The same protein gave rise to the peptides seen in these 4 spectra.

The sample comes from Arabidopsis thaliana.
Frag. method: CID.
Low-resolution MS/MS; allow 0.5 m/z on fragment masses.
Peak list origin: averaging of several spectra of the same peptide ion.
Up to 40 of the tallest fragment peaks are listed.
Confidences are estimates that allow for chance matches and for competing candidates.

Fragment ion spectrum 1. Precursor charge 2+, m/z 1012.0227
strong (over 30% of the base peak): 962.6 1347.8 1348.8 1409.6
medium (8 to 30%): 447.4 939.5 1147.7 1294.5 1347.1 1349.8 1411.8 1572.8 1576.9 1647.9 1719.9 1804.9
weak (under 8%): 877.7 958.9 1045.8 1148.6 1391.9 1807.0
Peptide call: [iTRAQ8plex]-AANDGIDWFDYK[iTRAQ8plex], probability 99%
Marked peaks: b2 = 447.4, y5-NH3 = 1045.8, b8 = 1147.7, b8 isotope = 1148.6, b9 = 1294.5, y8 = 1347.8, y8 isotope = 1348.8, b10-H2O = 1391.9, b10 = 1409.6, b11 = 1572.8, y10 = 1576.9, y11 = 1647.9

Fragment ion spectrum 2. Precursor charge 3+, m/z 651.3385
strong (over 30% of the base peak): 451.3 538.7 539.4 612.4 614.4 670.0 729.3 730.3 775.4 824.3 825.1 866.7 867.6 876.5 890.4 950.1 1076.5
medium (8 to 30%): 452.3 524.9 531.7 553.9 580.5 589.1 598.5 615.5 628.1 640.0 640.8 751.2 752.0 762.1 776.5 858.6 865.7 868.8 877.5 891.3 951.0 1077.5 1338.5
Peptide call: [iTRAQ8plex]-ANDGIDWFDYK[iTRAQ8plex], probability 99%
Marked peaks: y1 = 451.3, y1 isotope = 452.3, y5^2+ = 531.7, b7^2+ = 538.7, y6-H2O^2+ = 580.5, y6^2+ = 589.1, b8^2+ = 612.4, y2 = 614.4, y2 isotope = 615.5, b9^2+ = 670.0, y3 = 729.3, y3 isotope = 730.3, b10^2+ = 751.2, b5 = 775.4, b5 isotope = 776.5, y4 = 876.5, y4 isotope = 877.5, b6 = 890.4, b6 isotope = 891.3, b7 = 1076.5, b7 isotope = 1077.5, b9 = 1338.5

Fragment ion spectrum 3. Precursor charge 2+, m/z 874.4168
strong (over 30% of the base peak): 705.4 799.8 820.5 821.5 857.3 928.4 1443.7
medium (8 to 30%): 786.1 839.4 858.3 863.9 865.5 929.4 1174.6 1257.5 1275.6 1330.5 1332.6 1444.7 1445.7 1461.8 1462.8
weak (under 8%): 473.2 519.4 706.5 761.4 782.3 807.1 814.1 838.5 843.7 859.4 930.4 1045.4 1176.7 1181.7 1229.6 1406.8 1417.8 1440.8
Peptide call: [iTRAQ8plex]-ITADDAPGETWHM, probability 99%
Marked peaks: y3 = 473.2, b2 = 519.4, b4 = 705.4, b4 isotope = 706.5, b12^2+ = 799.8, b5 = 820.5, b5 isotope = 821.5, y7-H2O = 839.4, y7 = 857.3, y7 isotope = 858.3, precursor-H2O^2+ = 865.5, y8 = 928.4, y8 isotope = 929.4, b8 = 1045.4, b9 = 1174.6, y11 = 1229.6, b10-H2O = 1257.5, b10 = 1275.6, y12 = 1330.5, b11-H2O = 1443.7, b11-H2O isotope = 1444.7, b11 = 1461.8, b11 isotope = 1462.8

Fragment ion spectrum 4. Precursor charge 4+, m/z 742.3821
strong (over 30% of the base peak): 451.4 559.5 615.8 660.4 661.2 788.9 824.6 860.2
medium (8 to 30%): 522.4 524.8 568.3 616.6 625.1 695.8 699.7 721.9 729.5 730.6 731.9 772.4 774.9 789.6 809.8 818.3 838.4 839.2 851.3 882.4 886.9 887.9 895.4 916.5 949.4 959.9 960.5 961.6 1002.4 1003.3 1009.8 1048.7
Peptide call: [iTRAQ8plex]-GIDDIMVSLAANDGIDWFDYK[iTRAQ8plex], probability 99%
Marked peaks: y1 = 451.4, b10^2+ = 660.4, b11^2+ = 695.8, y3 = 729.5, y9^2+ = 731.9, y10^2+ = 788.9, y11^2+ = 824.6, b14^2+ = 839.2, y12^2+ = 860.2, b15^2+ = 895.4, y13^2+ = 916.5, b6 = 949.4, y14^2+ = 959.9, y15^2+ = 1009.8, b7 = 1048.7

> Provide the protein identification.
Ferredoxin--NADP reductase, leaf isozyme 2, chloroplastic (LFNR2, Q8W493).

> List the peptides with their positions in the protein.
ITADDAPGETWHM (103-115), GIDDIMVSLAANDGIDWFDYK (335-355), AANDGIDWFDYK (344-355), ANDGIDWFDYK (345-355).

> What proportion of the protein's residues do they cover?
9%, that is 34 of 369 residues.